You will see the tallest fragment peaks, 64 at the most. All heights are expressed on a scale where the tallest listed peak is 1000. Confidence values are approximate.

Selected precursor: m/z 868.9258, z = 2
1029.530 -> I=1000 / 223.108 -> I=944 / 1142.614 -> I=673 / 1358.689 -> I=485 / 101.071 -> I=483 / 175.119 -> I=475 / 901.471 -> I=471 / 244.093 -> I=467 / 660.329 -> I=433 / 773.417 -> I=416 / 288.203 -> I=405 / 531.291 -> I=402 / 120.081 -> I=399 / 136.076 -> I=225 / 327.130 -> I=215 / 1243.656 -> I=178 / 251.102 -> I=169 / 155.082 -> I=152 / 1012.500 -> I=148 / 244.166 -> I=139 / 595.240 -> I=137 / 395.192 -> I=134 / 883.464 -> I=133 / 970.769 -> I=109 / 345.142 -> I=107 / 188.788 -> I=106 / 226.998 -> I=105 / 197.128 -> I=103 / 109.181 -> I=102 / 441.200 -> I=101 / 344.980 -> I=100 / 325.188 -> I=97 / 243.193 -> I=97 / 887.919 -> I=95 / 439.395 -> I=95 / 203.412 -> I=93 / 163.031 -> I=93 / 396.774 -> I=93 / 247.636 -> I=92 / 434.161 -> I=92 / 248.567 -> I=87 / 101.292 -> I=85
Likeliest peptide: SYQDTIQQLENELR
Confidence: 99%
Modified residues: none | Chemical formula: C73H117N21O28 | Precursor error: -0.4 ppm | Backbone bonds with an ion: 11 of 13 | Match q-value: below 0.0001 | Organism: Homo sapiens | Neutral mass: 1735.837 Da | Order not shown by the fragments: S1-Y2, N11-E12
Identified fragments:
y1	175.119
y2	288.203
y4	531.291
y5	660.329
y6	773.417
y7	901.471
y8	1029.530
y9	1142.614
y10	1243.656
y11	1358.689
b2	251.102
b5	595.240
y7-H2O	883.464
y8-NH3	1012.500
a2	223.108
int. QD	244.093
int. QDT-H2O	327.130
int. QDT	345.142
imm Q	101.071
imm Y	136.076

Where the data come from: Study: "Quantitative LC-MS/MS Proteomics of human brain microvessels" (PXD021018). Sample origin: Homo sapiens. Sample conditions: material: brain microvessels; extract: tryptic peptides (FASP). Digest: trypsin. MS/MS on Q Exactive HF, fragmentation by HCD.